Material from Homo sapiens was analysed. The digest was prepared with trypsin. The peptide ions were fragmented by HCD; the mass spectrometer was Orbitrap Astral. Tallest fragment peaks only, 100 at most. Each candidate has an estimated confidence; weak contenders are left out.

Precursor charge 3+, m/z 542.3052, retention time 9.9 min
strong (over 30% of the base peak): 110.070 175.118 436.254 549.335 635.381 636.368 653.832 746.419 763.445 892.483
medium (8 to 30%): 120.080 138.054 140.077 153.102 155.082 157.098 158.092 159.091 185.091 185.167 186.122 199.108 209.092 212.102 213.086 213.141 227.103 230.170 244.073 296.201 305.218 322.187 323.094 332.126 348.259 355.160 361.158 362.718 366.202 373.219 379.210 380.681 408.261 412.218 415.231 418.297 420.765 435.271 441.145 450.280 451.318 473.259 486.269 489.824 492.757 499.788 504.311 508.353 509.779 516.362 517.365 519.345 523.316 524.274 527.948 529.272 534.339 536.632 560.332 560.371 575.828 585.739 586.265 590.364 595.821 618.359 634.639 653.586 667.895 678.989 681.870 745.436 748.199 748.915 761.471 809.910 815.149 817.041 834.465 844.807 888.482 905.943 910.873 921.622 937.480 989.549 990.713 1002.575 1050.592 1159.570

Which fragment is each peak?
y1 +R (175.118), y2 +F (322.187), y3 +I (435.271), y4 +V (534.339), y5 +T (635.381), y6 +Q (763.445), y7 +E (892.483), y8 +P (989.549), b1 +[TMTpro]-M (436.254), b2 +L (549.335), b3 +S (636.368), y1-NH3 (158.092), y6-H2O (745.436), y6-NH3 (746.419), y6-H2O^2+ (373.219), y8-H2O^2+ (486.269), b3-H2O (618.359), a1 (408.261), parent-NH3^3+ (536.632), int(PEQ) (355.160), imm(F) (120.080)

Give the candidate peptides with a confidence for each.
[TMTpro]-MLSPEQTVIFR
Estimated probability: 99%

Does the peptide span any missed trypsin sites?
Missed sites: 0.

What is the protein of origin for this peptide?
von Willebrand factor A domain-containing protein 5A (VWA5A, O00534), residues 483 to 493.

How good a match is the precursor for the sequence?
The expected m/z is 542.3066, making the error -2.5 ppm.